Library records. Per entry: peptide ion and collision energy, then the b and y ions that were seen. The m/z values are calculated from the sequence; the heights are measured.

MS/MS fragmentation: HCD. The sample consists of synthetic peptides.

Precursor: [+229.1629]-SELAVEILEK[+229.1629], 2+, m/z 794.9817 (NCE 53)
(317.202;44) <b(1)>
(376.276;16) <y(1)>
(446.245;100) <b(2)>
(505.318;6) <y(2)>
(559.329;52) <b(3)>
(618.402;3) <y(3)>
(630.366;44) <b(4)>
(729.434;12) <b(5)>
(731.486;1) <y(4)>
(858.477;8) <b(6)>

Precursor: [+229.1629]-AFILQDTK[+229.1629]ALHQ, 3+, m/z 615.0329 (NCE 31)
(147.076;12) <y(1)>
(284.135;38) <y(2)>
(301.207;3) <b(1)>
(397.219;4) <y(3)>
(448.276;6) <b(2)>
(463.785;14) <y(6)^2>
(468.257;4) <y(4)>
(521.298;1) <y(7)^2>
(561.360;16) <b(3)>
(585.327;2) <y(8)^2>
(641.869;1) <y(9)^2>
(674.444;14) <b(4)>
(688.421;25) <b(8)^2>
(698.411;2) <y(10)^2>
(723.940;55) <b(9)^2>
(771.946;6) <y(11)^2>
(780.482;100) <b(10)^2>
(802.502;2) <b(5)>
(825.514;2) <y(5)>
(849.011;10) <b(11)^2>
(917.529;9) <b(6)>
(926.562;1) <y(6)>

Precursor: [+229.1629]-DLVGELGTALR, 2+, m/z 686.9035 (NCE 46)
(175.119;73) <y(1)>
(288.203;7) <y(2)>
(345.197;100) <b(1)>
(359.240;7) <y(3)>
(458.281;44) <b(2)>
(460.288;4) <y(4)>
(517.309;6) <y(5)>
(557.350;31) <b(3)>
(614.371;30) <b(4)>
(630.393;19) <y(6)>
(743.414;60) <b(5)>
(759.436;2) <y(7)>
(816.457;11) <y(8)>
(856.498;9) <b(6)>
(913.519;12) <b(7)>
(915.526;7) <y(9)>
(1014.567;3) <b(8)>
(1028.610;16) <y(10)>

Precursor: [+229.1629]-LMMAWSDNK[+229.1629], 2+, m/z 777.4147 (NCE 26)
(343.254;43) <b(1)>
(376.276;15) <y(1)>
(474.295;37) <b(2)>
(490.319;100) <y(2)>
(605.346;47) <y(3)>
(676.372;48) <b(4)>
(692.378;35) <y(4)>
(862.452;22) <b(5)>
(878.457;41) <y(5)>
(949.484;48) <b(6)>
(1064.511;75) <b(7)>
(1080.535;32) <y(7)>
(1178.554;7) <b(8)>
(1211.575;42) <y(8)>

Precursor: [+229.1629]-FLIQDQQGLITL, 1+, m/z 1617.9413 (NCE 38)
(377.239;84) <b(1)>
(490.323;100) <b(2)>
(603.407;49) <b(3)>
(731.465;26) <b(4)>
(846.492;68) <b(5)>
(974.551;15) <b(6)>
(1102.609;13) <b(7)>
(1159.631;19) <b(8)>
(1272.715;6) <b(9)>

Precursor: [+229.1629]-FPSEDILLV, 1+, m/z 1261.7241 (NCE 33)
(377.239;56) <b(1)>
(474.291;3) <b(2)>
(561.323;6) <b(3)>
(690.366;12) <b(4)>
(805.393;100) <b(5)>
(885.493;5) <y(8)>
(918.477;43) <b(6)>
(1031.561;49) <b(7)>
(1144.645;22) <b(8)>

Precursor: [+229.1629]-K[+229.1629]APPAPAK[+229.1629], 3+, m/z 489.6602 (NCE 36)
(272.686;32) <y(3)^2>
(294.218;40) <b(1)^2>
(308.205;5) <y(4)^2>
(329.736;67) <b(2)^2>
(376.276;45) <y(1)>
(378.263;51) <b(3)^2>
(405.258;39) <y(6)^2>
(447.313;22) <y(2)>
(462.308;42) <b(5)^2>
(544.366;100) <y(3)>
(587.428;27) <b(1)>
(615.403;20) <y(4)>
(658.465;23) <b(2)>
(712.456;38) <y(5)>
(809.508;41) <y(6)>
(923.608;10) <b(5)>

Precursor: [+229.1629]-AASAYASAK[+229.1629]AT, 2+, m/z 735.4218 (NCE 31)
(301.207;45) <b(1)>
(372.244;38) <b(2)>
(459.276;29) <b(3)>
(530.314;35) <b(4)>
(548.361;16) <y(3)>
(619.398;12) <y(4)>
(640.374;100) <b(9)^2>
(675.893;93) <b(10)^2>
(693.377;30) <b(5)>
(706.430;28) <y(5)>
(764.414;25) <b(6)>
(777.467;27) <y(6)>
(851.446;15) <b(7)>
(922.483;9) <b(8)>
(940.530;26) <y(7)>
(1011.567;16) <y(8)>
(1098.599;22) <y(9)>
(1169.636;23) <y(10)>

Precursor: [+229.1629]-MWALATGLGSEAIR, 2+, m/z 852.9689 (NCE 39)
(175.119;64) <y(1)>
(288.203;10) <y(2)>
(359.240;32) <y(3)>
(361.211;100) <b(1)>
(547.290;52) <b(2)>
(618.327;66) <b(3)>
(632.336;12) <y(6)>
(731.411;47) <b(4)>
(802.448;50) <b(5)>
(903.496;41) <b(6)>
(960.517;30) <b(7)>
(974.527;50) <y(10)>
(1073.602;11) <b(8)>
(1087.611;26) <y(11)>
(1158.648;45) <y(12)>
(1344.727;50) <y(13)>

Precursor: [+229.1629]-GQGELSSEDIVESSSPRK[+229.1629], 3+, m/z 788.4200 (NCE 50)
(287.192;27) <b(1)>
(315.218;2) <y(3)^2>
(376.276;45) <y(1)>
(402.250;1) <y(5)^2>
(415.250;27) <b(2)>
(445.766;1) <y(6)^2>
(472.272;27) <b(3)>
(601.314;100) <b(4)>
(629.430;6) <y(3)>
(714.398;28) <b(5)>
(801.430;18) <b(6)>
(803.494;3) <y(5)>
(888.462;5) <b(7)>
(890.526;9) <y(6)>
(1017.505;4) <b(8)>
(1019.568;6) <y(7)>
(1118.637;5) <y(8)>
(1132.532;30) <b(9)>
(1231.721;3) <y(9)>
(1245.616;2) <b(10)>
(1346.748;1) <y(10)>